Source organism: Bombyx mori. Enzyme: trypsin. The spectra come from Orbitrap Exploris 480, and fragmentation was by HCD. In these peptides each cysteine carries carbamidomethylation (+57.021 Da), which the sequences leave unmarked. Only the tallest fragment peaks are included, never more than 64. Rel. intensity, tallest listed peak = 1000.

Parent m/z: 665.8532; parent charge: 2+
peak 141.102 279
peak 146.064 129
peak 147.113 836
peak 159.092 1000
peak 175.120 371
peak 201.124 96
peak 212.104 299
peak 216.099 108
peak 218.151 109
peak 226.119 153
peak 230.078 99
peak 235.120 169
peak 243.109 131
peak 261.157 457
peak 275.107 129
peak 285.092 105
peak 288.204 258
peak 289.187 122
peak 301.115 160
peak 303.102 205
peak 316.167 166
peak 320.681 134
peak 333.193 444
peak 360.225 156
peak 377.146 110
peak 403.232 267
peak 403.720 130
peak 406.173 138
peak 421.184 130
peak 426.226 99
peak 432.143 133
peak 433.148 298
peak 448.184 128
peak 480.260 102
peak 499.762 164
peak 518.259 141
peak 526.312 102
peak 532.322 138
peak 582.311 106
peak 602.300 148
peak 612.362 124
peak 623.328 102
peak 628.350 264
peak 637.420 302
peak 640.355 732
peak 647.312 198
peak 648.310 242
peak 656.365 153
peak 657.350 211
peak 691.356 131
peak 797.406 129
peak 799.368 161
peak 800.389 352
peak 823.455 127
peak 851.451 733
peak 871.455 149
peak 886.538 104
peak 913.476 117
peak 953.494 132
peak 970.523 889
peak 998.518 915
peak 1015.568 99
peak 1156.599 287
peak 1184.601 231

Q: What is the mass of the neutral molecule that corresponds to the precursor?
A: 1329.692 Da, where the mass equals 2 times (m/z − 1.00728).

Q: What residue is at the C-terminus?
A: Residue: lysine (K).

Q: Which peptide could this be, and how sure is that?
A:
1. RLQQNPNFWK [99%]

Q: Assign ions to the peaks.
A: y1 = 147.113, imm. W = 159.092, y2-NH3 = 316.167, b5++ = 320.681, y2 = 333.193, b7++ = 426.226, y3 = 480.260, b8++ = 499.762, b4 = 526.312, a5 = 612.362, b5-NH3 = 623.328, b5 = 640.355, y5 = 691.356, a7 = 823.455, b7 = 851.451, a8 = 970.523, b8 = 998.518, a9 = 1156.599, b9 = 1184.601